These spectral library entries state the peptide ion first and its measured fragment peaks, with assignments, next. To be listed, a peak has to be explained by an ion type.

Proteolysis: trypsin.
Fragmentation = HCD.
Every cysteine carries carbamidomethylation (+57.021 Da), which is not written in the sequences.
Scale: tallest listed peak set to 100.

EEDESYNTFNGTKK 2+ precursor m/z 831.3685
• 356.108 : 100 "b3-H2O"
• 1159.570 : 94 "y10"
• 909.479 : 81 "y8"
• 241.082 : 72 "b2-H2O"
• 245.078 : 67 "internal ED"
• 231.098 : 55 "a2"
• 1072.545 : 48 "y9"
• 1403.656 : 44 "y12"
• 795.432 : 41 "y7"
• 259.091 : 35 "b2"
• 694.393 : 34 "y6"
• 1055.515 : 29 "y9-NH3"
• 433.281 : 27 "y4"
• 485.152 : 23 "b4-H2O"
ID confidence: confident, 99%

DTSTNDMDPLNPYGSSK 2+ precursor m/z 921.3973
• 638.313 : 100 "y6"
• 962.499 : 72 "y9"
• 378.199 : 33 "y4"
• 752.352 : 24 "y7"
• 1208.567 : 20 "y11"
• 189.087 : 16 "a2"
• 1323.584 : 14 "y12"
• 1077.540 : 14 "y10"
• 492.207 : 13 "internal PYGSS"
• 217.081 : 12 "b2"
• 541.262 : 12 "y5"
ID confidence: confident, 99%

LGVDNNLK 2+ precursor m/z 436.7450
• 759.396 : 100 "y7"
• 129.102 : 81 "y1-H2O"
• 603.309 : 42 "y5"
• 147.113 : 29 "y1"
• 702.380 : 27 "y6"
• 171.113 : 22 "b2"
• 130.086 : 22 "y1-NH3"
• 488.279 : 21 "y4"
• 143.118 : 20 "a2"
• 344.119 : 11 "internal DNN"
• 260.197 : 11 "y2"
• 242.187 : 9 "a3"
• 613.302 : 8 "b6"
• 742.383 : 7 "y7-NH3"
• 374.240 : 6 "y3"
• 586.281 : 5 "y5-NH3"
ID confidence: confident, 99%

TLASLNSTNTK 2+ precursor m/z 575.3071
• 187.144 : 100 "a2"
• 935.477 : 36 "y9"
• 215.139 : 33 "b2"
• 864.443 : 14 "y8"
• 664.326 : 13 "y6"
• 147.112 : 11 "y1"
• 129.102 : 8 "y1-H2O"
• 777.413 : 7 "y7"
• 918.452 : 7 "y9-NH3"
• 201.124 : 6 "internal SL"
• 362.203 : 6 "y3"
• 550.285 : 5 "y5"
• 917.474 : 4 "y9-H2O"
• 286.175 : 4 "b3"
• 647.302 : 4 "y6-NH3"
• 130.086 : 4 "y1-NH3"
• 463.250 : 4 "y4"
• 355.196 : 3 "b4-H2O"
• 159.077 : 3 "internal AS"
• 173.128 : 3 "internal SL-CO"
• 228.136 : 3 "internal LN"
ID confidence: confident, 99%

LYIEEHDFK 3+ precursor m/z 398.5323
• 136.075 : 100 "imm(Y)"
• 249.160 : 50 "a2"
• 804.349 : 26 "y6"
• 294.180 : 19 "y2"
• 129.102 : 18 "y1-H2O"
• 147.113 : 13 "y1"
• 253.093 : 12 "internal HD"
• 511.179 : 11 "internal EEHD"
• 546.267 : 10 "y4"
• 130.086 : 8 "y1-NH3"
• 409.209 : 8 "y3"
• 382.134 : 7 "internal EHD"
• 675.308 : 7 "y5"
• 215.139 : 6 "internal IE-CO"
• 786.347 : 6 "y6-H2O"
• 243.134 : 5 "internal IE"
• 277.154 : 5 "b2"
• 917.431 : 5 "y7"
• 657.294 : 5 "y5-H2O"
• 267.109 : 3 "internal EH"
• 393.675 : 3 "y6-H2O++"
ID confidence: confident, 99%

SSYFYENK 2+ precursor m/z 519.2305
• 136.075 : 100 "imm(Y)"
• 129.102 : 31 "y1-H2O"
• 147.076 : 24 "a2"
• 261.155 : 20 "y2"
• 553.258 : 18 "y4"
• 283.144 : 18 "internal YF-CO"
• 700.326 : 18 "y5"
• 147.113 : 16 "y1"
• 120.080 : 15 "imm(F)"
• 175.072 : 11 "b2"
• 130.086 : 11 "y1-NH3"
• 372.187 : 9 "y3-H2O"
• 390.199 : 9 "y3"
• 320.123 : 9 "b3-H2O"
• 311.139 : 7 "internal YF"
• 863.389 : 7 "y6"
• 244.130 : 6 "y2-NH3"
• 293.114 : 6 "internal YE"
• 265.118 : 4 "internal YE-CO"
ID confidence: confident, 99%